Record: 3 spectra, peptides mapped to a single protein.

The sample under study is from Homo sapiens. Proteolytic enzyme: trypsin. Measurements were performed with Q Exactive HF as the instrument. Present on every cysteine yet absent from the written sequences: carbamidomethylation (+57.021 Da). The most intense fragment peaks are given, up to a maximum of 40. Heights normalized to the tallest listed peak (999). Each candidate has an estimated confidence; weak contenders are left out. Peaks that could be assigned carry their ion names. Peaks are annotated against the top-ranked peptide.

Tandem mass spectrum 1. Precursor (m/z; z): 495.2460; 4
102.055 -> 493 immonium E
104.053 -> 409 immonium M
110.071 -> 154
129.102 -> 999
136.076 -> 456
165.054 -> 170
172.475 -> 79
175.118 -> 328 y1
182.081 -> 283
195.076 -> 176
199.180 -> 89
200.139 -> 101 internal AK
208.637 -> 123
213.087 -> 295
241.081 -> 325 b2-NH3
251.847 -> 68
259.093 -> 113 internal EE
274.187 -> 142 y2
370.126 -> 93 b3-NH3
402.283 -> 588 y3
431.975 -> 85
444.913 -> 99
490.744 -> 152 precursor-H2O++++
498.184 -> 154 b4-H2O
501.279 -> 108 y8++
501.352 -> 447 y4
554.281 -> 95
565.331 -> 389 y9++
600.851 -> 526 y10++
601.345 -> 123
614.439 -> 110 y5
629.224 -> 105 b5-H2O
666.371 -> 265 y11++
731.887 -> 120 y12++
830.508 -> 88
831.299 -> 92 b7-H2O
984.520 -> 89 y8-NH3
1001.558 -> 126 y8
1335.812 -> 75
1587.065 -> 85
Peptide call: QEEEMMAKEEELVKVR (99%)

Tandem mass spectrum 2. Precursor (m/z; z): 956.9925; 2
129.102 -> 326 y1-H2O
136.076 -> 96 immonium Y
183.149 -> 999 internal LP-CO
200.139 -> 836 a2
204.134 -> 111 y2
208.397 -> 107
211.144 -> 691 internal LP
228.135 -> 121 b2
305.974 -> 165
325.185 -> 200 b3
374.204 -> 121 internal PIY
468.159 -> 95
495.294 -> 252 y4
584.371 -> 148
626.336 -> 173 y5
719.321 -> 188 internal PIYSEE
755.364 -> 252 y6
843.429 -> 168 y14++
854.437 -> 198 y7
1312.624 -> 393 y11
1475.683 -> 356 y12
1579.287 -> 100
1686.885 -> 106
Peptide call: NLPIYSEEIVEMYKGK (99%)

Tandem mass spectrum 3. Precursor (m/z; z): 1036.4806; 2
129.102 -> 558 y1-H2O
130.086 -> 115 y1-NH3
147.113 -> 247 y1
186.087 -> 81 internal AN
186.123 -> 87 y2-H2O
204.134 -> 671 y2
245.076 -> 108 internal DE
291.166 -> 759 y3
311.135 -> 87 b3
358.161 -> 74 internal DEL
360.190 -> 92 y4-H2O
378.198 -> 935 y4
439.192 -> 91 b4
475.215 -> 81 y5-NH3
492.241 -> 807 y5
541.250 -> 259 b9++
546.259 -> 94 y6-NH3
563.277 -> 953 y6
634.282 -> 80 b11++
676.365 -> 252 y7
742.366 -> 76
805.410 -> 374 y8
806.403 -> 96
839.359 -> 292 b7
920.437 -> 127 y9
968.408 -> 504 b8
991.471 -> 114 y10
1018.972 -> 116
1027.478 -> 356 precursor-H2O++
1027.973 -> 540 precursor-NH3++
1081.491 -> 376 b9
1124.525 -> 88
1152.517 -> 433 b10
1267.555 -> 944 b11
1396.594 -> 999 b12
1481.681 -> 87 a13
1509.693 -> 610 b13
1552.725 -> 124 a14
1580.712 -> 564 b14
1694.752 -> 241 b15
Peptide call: [Gln->pyro-Glu]-QAQQERDELADEIANSSGK (99%)

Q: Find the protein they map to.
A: Myosin-9 (MYH9, P35579).